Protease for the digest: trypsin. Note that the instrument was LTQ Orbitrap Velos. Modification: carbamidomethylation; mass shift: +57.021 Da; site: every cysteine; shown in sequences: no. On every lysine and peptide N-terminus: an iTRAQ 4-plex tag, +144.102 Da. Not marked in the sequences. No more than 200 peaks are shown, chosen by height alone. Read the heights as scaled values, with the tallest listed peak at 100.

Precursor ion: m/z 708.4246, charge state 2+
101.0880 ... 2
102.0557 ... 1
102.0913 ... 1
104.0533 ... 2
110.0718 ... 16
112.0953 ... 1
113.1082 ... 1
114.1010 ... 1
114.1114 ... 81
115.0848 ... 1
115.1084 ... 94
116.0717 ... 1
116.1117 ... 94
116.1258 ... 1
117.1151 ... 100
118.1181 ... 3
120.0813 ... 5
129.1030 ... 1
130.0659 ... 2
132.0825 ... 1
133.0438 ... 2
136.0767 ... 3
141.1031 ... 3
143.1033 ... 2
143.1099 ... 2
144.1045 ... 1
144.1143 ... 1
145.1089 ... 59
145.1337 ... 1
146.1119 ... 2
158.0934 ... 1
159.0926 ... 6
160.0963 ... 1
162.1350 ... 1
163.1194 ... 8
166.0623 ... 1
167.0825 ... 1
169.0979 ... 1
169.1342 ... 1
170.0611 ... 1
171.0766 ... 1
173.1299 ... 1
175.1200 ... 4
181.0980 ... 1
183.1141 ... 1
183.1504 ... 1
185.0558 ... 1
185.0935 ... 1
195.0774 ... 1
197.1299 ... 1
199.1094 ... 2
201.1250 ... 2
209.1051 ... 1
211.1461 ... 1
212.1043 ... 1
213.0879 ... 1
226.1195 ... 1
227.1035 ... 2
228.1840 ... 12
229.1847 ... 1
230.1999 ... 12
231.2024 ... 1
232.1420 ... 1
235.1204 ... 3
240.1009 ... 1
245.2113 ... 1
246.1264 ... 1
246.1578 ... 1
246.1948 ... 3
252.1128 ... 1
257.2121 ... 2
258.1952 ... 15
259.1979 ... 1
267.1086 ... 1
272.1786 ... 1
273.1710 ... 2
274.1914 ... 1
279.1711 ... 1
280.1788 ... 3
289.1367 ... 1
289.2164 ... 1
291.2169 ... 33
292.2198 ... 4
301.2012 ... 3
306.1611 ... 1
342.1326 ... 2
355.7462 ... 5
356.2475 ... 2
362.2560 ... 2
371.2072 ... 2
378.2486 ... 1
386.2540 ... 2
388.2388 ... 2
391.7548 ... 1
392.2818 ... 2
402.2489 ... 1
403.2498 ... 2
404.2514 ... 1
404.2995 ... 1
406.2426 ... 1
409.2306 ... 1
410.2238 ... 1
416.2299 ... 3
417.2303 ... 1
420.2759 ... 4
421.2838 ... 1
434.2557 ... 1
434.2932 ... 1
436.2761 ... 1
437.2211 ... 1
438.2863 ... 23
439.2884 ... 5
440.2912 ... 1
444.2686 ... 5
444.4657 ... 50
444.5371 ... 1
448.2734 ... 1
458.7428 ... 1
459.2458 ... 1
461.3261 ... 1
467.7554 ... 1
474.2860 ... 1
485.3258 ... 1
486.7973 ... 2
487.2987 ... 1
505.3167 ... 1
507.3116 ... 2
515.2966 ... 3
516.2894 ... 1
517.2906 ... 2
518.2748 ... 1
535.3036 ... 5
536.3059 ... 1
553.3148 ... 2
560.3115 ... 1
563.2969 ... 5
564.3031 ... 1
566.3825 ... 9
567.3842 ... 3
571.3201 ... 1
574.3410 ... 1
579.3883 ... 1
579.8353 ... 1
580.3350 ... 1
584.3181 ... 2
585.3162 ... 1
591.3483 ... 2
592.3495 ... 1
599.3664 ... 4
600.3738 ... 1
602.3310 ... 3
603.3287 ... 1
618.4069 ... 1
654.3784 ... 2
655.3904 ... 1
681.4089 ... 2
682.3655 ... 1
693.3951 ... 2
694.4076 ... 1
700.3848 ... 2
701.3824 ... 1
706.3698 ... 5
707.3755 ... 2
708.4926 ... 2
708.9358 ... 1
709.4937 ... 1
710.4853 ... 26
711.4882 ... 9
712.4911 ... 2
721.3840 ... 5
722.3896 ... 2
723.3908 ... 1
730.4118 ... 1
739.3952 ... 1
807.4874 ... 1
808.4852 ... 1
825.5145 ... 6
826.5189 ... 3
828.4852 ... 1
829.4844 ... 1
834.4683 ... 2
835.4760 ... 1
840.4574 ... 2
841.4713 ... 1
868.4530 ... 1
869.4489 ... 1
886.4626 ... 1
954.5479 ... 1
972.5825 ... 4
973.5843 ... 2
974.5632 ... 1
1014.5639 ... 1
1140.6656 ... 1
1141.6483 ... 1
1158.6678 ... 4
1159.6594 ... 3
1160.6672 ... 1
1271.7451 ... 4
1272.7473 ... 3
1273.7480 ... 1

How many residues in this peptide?
The peptide has 7 residues.

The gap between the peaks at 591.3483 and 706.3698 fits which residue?
Gap 115.0215: aspartate (D), residue mass 115.0269.

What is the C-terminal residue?
Lysine, written K.

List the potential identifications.
IWFDKFK
Assignment confidence: 99%

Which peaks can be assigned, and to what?
reporter ion: 114.1114
reporter ion: 115.1084
reporter ion: 116.1117
reporter ion: 117.1151
reporter ion isotope: 118.1181
Imm-F: 120.0813
tag ion: 145.1089
tag ion isotope: 146.1119
Imm-W: 159.0926
Imm-W isotope: 160.0963
a1+: 230.1999
a1+ isotope: 231.2024
b1+: 258.1952
b1+ isotope: 259.1979
y1-NH3+: 274.1914
y1+: 291.2169
y1+ isotope: 292.2198
y2-H2O+: 420.2759
y2+: 438.2863
y2+ isotope: 439.2884
y2+ 2nd isotope: 440.2912
y5++: 486.7973
y5++ isotope: 487.2987
int(FDK): 535.3036
int(FDK) isotope: 536.3059
y6-NH3++: 571.3201
y6++: 579.8353
y6++ isotope: 580.3350
b3+: 591.3483
b3+ isotope: 592.3495
b4+: 706.3698
b4+ isotope: 707.3755
y3+: 710.4853
y3+ isotope: 711.4882
y3+ 2nd isotope: 712.4911
int(WFDK): 721.3840
int(WFDK) isotope: 722.3896
int(WFDK) 2nd isotope: 723.3908
y4-NH3+: 808.4852
y4+: 825.5145
y4+ isotope: 826.5189
y5+: 972.5825
y5+ isotope: 973.5843
y6+: 1158.6678

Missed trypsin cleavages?
1 found, after K5.

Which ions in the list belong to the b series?
b1, b3 and b4.

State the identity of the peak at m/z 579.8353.
m/z 579.8353 is due to y6++, that is, the last 6 residues (WFDKFK), charge 2+.